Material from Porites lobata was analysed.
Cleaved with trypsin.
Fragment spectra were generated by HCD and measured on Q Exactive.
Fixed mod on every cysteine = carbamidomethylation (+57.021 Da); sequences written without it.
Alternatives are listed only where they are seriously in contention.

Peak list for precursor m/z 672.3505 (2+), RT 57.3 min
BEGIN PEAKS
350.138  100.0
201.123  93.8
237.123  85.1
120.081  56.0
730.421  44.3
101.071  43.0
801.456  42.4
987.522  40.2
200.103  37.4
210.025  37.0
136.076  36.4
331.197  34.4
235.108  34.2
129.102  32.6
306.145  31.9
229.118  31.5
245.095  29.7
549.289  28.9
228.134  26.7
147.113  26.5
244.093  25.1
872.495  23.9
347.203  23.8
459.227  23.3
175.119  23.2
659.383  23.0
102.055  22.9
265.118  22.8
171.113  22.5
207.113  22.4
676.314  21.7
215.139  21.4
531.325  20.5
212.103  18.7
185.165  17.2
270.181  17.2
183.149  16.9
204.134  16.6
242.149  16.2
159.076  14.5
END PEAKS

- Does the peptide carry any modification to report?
  No reportable modification.

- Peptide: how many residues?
  13 residues in total.

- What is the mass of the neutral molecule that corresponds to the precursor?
  1342.686 Da = 2 × (m/z − 1.00728).

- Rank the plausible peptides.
  DIQDAAAQALATR
Match confidence: secure

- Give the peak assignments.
  Q immonium = 101.071 | y1 = 175.119 | a2 = 201.123 | b2 = 229.118 | y3 = 347.203 | y5 = 531.325 | y11-H2O²⁺ = 549.289 | y6 = 659.383 | y7 = 730.421 | y8 = 801.456 | y9 = 872.495 | y10 = 987.522

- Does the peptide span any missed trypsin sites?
  It has none.

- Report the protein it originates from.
  Nck-associated protein 1 (PLOB_00011744, A0ABN8QXC9), residues 319 to 331.

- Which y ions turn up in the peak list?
  y1, y3, y5, y6, y7, y8, y9 and y10.